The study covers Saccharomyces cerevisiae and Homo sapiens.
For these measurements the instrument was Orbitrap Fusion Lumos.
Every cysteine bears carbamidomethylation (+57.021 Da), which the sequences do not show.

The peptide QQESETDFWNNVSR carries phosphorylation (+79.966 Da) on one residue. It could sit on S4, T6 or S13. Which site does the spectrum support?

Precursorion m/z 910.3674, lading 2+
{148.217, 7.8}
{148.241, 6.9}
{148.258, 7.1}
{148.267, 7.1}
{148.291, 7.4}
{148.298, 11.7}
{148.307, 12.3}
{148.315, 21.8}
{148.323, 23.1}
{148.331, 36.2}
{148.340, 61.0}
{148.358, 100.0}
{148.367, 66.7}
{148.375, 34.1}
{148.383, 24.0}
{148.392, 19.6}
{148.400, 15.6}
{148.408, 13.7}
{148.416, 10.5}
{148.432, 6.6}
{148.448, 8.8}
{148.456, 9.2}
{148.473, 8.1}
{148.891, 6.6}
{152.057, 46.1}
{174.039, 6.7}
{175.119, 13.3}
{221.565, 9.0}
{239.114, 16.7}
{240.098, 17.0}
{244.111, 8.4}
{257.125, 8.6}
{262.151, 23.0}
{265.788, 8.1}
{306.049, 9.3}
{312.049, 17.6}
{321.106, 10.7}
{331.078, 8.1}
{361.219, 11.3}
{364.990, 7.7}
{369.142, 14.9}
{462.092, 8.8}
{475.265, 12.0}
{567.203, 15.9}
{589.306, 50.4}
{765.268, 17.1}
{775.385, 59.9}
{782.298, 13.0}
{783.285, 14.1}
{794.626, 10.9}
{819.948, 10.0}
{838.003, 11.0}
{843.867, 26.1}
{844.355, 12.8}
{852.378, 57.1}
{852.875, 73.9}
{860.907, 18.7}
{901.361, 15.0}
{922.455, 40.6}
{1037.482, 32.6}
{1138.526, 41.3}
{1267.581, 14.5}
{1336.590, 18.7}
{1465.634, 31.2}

The modified site is S4, giving QQES[Phospho]ETDFWNNVSR. Modification at S4 explains y9 at 1138.526 and y10 at 1267.581; modification at T6 does not. On the basis of y5 at 589.306, y6 at 775.385 and y9 at 1138.526, the site that fits is S4, not S13.

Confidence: very high, 99%
Fragment ions: 175.119 = y1; 262.151 = y2; 361.219 = y3; 475.265 = y4; 589.306 = y5; 775.385 = y6; 922.455 = y7; 1037.482 = y8; 1138.526 = y9; 1267.581 = y10; 257.125 = b2; 1336.590 = y11-98; 1465.634 = y12-98; 239.114 = b2-18; 240.098 = b2-17; 369.142 = b3-17; 901.361 = precursor-18^2+